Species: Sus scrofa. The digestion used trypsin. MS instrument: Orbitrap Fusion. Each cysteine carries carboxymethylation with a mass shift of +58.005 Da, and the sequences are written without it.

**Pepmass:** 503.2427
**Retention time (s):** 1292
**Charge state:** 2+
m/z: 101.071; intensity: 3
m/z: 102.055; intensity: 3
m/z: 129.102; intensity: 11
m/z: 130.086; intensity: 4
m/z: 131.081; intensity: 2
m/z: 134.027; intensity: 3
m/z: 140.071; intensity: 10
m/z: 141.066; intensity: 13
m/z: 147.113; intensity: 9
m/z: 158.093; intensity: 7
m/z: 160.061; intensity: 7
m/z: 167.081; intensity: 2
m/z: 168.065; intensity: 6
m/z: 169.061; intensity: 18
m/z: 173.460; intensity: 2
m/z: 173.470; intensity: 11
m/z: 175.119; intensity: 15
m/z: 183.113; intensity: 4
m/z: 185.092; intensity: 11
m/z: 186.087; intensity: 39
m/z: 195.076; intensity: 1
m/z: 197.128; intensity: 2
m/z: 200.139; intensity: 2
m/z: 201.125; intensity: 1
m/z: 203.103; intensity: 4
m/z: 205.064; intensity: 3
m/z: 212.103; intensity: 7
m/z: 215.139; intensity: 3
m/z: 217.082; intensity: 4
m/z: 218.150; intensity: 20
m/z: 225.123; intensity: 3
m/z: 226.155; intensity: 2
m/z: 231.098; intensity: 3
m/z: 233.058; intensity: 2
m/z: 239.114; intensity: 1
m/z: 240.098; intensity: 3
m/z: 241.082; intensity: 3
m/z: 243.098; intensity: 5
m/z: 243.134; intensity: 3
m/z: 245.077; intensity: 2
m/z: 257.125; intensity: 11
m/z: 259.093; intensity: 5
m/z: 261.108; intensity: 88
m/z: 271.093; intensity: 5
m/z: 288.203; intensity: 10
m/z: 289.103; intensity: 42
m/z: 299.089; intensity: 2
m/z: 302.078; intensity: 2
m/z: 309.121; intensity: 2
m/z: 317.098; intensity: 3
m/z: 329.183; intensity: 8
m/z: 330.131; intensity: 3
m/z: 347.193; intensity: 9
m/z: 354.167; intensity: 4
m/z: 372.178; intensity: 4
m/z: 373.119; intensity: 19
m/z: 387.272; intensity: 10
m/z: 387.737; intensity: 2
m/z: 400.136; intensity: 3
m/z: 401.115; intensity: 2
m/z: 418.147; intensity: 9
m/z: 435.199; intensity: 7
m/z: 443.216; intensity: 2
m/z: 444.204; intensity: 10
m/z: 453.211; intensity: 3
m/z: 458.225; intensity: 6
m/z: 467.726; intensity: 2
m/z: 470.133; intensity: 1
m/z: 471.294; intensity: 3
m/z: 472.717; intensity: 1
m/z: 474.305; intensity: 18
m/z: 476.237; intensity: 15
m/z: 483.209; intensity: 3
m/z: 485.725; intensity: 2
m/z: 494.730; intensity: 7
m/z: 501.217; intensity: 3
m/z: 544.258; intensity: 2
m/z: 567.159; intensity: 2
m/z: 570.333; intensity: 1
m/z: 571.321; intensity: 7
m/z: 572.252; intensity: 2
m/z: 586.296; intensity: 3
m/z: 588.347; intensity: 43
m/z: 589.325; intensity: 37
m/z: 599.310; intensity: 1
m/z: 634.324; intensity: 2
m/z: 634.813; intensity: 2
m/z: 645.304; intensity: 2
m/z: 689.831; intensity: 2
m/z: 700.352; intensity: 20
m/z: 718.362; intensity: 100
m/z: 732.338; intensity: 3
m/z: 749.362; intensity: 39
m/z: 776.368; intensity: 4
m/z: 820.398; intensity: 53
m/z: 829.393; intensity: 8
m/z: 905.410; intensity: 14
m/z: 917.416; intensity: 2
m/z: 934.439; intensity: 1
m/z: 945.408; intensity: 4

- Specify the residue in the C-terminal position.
  Arginine, symbol R.

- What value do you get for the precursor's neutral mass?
  By the relation M = (m/z − 1.00728) × 2, M is 1004.471 Da.

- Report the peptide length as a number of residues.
  Length: 9 residues.

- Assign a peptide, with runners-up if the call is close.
  ANACNSVIR, 0.99

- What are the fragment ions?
  158.093	a2
169.061	b2-NH3
175.119	y1
186.087	b2
239.114	b3-H2O
240.098	b3-NH3
257.125	b3
288.203	y2
387.272	y3
401.115	b4-NH3
467.726	y8++
474.305	y4
494.730	prec-NH3++
570.333	y5-H2O
571.321	y5-NH3
588.347	y5
732.338	y6-NH3
749.362	y6
820.398	y7
917.416	y8-NH3
934.439	y8

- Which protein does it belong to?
  Calcium-transporting ATPase (ATP2A1, A0A8D1AY45), residues 468 to 476 (not unique: other genes encoding it, 4).